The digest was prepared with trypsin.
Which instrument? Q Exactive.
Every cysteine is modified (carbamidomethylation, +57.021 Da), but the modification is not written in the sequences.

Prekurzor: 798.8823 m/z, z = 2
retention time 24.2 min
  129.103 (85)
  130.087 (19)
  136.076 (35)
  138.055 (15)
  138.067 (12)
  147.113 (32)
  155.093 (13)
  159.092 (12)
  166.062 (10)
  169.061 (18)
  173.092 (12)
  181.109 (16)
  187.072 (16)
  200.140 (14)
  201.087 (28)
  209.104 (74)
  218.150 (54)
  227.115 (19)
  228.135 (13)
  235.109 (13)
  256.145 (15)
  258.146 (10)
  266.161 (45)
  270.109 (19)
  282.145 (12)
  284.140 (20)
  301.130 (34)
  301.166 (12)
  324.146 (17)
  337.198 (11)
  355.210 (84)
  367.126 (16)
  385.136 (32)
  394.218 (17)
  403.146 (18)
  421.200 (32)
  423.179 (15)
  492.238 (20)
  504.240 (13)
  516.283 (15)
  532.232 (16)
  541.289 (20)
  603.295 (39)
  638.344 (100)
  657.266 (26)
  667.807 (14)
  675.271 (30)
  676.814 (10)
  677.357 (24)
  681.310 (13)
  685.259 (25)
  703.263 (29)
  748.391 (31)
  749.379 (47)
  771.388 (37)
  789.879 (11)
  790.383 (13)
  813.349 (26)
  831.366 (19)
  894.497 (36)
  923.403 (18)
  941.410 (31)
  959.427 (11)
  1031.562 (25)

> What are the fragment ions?
147.113 y1 +K
218.150 y2 +A
355.210 y3 +H
541.289 y4 +W
638.344 y5 +P
894.497 y7 +KQ
1031.562 y8 +H
516.283 y8++
187.072 b2 +EG
403.146 b4 +TD
831.366 b7 +YHK
959.427 b8 +Q
129.103 y1-H2O
130.087 y1-NH3
200.140 y2-H2O
337.198 y3-H2O
749.379 y6-NH3
169.061 b2-H2O
270.109 b3-H2O
385.136 b4-H2O
685.259 b6-H2O
813.349 b7-H2O
941.410 b8-H2O
681.310 b11-H2O++
789.879 prec-H2O++
181.109 internal HA-CO
209.104 internal HA
256.145 internal PW-CO
266.161 internal HK
284.140 internal PW
301.130 internal YH
324.146 internal WH
394.218 internal HKQ
421.200 internal PWH
492.238 internal PWHA
136.076 Imm-Y
159.092 Imm-W
790.383 prec-H2O++ 13C

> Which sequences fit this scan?
EGTDYHKQPWHAK
Reliability: high
Other contenders: none

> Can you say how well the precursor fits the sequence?
Taking 798.8813 as the calculated m/z, the error equals +1.2 ppm.

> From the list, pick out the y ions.
y1, y2, y3, y4, y5, y7 and y8.